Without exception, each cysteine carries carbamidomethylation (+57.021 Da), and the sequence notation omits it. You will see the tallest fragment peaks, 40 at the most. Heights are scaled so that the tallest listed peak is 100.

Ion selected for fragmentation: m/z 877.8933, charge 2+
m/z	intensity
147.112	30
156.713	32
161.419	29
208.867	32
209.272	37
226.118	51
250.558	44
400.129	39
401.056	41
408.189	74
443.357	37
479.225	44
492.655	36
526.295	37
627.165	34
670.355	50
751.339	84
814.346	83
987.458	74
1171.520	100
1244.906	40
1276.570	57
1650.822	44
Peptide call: [Gln->pyro-Glu]-QAAPGASWAM[Oxidation]DSGHEIK (prob. 0.90)
Mods: cyclisation to pyroglutamate on the N-terminus and oxidation on M10; Precursor mass error: -0.5 ppm; Matched intensity: 47%; Backbone bonds with an ion: 6 of 16; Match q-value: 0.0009
Annotation:
- y1, 147.11
- a3, 226.12
- b5, 408.19
- b6, 479.23
- y4, 526.30
- y6, 670.36
- y14 2+, 751.34
- y10-H2O, 1171.52
- y11, 1276.57

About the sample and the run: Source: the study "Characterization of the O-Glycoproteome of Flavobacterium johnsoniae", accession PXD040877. Organism of origin: Flavobacterium johnsoniae UW101. Recorded for this sample: strain: UW101; extract: SDS-PAGE gel bands, trypsin digest. The digesting enzyme was trypsin. Instrument of acquisition: Orbitrap Fusion Lumos.